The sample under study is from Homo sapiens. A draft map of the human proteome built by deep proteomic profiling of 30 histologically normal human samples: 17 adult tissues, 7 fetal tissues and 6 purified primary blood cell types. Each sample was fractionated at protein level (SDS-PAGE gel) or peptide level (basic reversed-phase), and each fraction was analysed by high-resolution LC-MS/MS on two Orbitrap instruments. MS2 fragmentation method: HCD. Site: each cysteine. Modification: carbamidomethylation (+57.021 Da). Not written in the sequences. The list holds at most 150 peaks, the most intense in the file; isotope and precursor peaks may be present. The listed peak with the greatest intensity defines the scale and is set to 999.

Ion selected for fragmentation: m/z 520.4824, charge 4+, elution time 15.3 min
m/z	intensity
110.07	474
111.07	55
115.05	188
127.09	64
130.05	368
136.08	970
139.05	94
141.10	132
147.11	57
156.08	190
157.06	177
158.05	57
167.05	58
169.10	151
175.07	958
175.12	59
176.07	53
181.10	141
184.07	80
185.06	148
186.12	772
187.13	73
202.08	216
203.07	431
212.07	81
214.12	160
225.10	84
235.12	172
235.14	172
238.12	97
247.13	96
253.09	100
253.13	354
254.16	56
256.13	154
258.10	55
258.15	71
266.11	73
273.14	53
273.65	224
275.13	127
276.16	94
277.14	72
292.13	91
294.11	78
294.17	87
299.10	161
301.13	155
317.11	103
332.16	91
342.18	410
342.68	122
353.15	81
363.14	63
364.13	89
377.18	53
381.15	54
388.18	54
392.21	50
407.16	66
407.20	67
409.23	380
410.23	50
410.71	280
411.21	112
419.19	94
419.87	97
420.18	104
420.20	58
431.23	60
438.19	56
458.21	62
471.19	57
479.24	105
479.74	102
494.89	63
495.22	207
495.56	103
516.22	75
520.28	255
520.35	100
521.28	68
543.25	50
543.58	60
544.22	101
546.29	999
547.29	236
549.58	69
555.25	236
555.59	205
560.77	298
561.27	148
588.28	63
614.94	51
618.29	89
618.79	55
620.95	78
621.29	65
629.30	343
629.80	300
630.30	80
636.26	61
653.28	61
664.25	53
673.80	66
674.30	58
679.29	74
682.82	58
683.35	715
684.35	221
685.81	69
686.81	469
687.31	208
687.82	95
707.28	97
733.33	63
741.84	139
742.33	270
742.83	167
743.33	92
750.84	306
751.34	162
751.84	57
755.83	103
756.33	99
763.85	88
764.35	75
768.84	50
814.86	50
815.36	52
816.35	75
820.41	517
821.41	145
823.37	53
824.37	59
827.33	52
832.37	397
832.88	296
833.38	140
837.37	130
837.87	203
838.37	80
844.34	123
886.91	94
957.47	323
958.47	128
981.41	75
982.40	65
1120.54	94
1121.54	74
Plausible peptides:
1. DSNVYQDHYHHHHRPH: 99%
Molecular formula: C90H119N33O26
Monoisotopic mass: 2077.9004 Da
Precursor error: +0.0 ppm
Share of listed intensity explained: 72%
Backbone bonds with an ion: 14 of 15
From protein: Glutamate receptor ionotropic, NMDA 2B (GRIN2B, Q13224)
Location: 977-992
Protein's organism: Homo sapiens
Annotation:
110.07,immonium H
111.07,immonium H+i
136.08,immonium Y
156.08,y1
175.07,a2
176.07,a2+i
184.07,int. SN-H2O
185.06,b2-H2O
186.12,int. NV-CO
187.13,int. NV-CO+i
202.08,int. SN
203.07,b2
214.12,int. NV
225.10,int. DH-CO
235.12,y2-H2O
247.13,int. HH-CO
253.09,int. DH
253.13,y2
254.16,int. RP
273.14,int. HY-CO
273.65,y4(2+)
275.13,int. HH
292.13,int. YQ
294.17,int. HR
299.10,b3-H2O
301.13,int. HY
317.11,b3
342.18,y5(2+)
342.68,y5(2+)+i
377.18,int. NVY
381.15,int. QDH
392.21,y3-NH3
407.16,int. YQD
409.23,y3
410.23,y3+i
410.71,y6(2+)
411.21,y6(2+)+i
419.87,y9(3+)
420.20,y9(3+)+i
431.23,int. HHR
438.19,int. HYH
458.21,y10(3+)
471.19,b8-H2O(2+)
479.24,y7(2+)
479.74,y7(2+)+i
544.22,int. YQDH
546.29,y4
547.29,y4+i
555.25,y12(3+)
555.59,y12(3+)+i
560.77,y8(2+)
561.27,y8(2+)+i
588.28,y13(3+)
629.30,y9(2+)
629.80,y9(2+)+i
630.30,y9(2+)+2i
683.35,y5
684.35,y5+i
686.81,y10(2+)
687.31,y10(2+)+i
687.82,y10(2+)+2i
741.84,y11-H2O(2+)
742.33,y11-NH3(2+)
742.83,y11-NH3(2+)+i
743.33,y11-NH3(2+)+2i
750.84,y11(2+)
751.34,y11(2+)+i
751.84,y11(2+)+2i
820.41,y6
821.41,y6+i
823.37,y12-H2O(2+)
827.33,b13-NH3(2+)
832.37,y12(2+)
832.88,y12(2+)+i
833.38,y12(2+)+2i
957.47,y7
958.47,y7+i
1120.54,y8
1121.54,y8+i